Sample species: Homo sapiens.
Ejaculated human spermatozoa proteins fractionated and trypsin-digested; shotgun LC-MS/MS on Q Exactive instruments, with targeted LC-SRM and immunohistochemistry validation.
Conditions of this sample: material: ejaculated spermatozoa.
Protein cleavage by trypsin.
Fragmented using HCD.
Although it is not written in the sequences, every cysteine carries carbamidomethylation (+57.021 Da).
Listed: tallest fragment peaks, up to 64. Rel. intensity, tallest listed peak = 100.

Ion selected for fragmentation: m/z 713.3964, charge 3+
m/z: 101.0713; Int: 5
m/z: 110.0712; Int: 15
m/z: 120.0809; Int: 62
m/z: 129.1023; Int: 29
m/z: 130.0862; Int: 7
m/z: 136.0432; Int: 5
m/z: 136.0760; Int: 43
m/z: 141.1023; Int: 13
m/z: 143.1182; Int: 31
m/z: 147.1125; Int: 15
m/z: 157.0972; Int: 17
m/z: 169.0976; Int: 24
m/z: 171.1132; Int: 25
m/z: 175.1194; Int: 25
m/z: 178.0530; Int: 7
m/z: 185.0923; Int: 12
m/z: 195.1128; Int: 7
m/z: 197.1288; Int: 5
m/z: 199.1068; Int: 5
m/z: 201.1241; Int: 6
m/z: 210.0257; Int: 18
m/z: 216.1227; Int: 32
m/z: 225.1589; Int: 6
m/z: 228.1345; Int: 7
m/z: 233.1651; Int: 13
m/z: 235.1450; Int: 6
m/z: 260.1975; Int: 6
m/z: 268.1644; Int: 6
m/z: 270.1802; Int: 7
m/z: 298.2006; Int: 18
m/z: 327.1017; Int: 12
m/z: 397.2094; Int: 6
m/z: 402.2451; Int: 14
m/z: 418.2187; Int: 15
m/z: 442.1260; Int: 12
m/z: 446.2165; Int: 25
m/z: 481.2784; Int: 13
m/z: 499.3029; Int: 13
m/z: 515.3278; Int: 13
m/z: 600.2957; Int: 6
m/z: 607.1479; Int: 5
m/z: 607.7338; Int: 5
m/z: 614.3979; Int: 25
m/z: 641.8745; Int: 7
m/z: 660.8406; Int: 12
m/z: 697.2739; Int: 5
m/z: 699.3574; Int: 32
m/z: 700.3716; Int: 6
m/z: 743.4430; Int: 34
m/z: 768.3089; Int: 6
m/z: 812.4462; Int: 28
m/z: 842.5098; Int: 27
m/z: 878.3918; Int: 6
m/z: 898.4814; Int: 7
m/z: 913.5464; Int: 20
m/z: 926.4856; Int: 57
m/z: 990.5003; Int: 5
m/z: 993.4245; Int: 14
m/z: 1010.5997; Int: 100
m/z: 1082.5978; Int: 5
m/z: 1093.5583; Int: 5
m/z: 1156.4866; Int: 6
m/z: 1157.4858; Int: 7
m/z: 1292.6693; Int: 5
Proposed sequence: (+42.01)-IGNHPGVLNPSPAVEVLQVR
Chance of being right: 0.90
Other contenders: none
Modifications: acetylation on the N-terminus; Formula: C95H156N28O28; Precursor mass error: +1.4 ppm; Taxon: Homo sapiens; Measured neutral mass: 2137.167 Da
Ion assignments: 175.1194 [y1] | 402.2451 [y3] | 515.3278 [y4] | 614.3979 [y5] | 743.4430 [y6] | 842.5098 [y7] | 913.5464 [y8] | 1010.5997 [y9] | 195.1128 [b2-18] | 446.2165 [b4-18] | 600.2957 [b6-18] | 699.3574 [b7-18] | 812.4462 [b8-18] | 926.4856 [b9-18] | 129.1023 [internal GV-28] | 141.1023 [internal PA-28] | 143.1182 [internal AV-28] | 157.0972 [internal GV] | 169.0976 [internal PA] | 171.1132 [internal AV] | 185.0923 [internal PS] | 228.1345 [internal LN] | 268.1644 [internal PAV] | 270.1802 [internal GVL] | 397.2094 [internal PAVE] | 481.2784 [internal PGVLN] | 101.0713 [Q immonium] | 110.0712 [H immonium]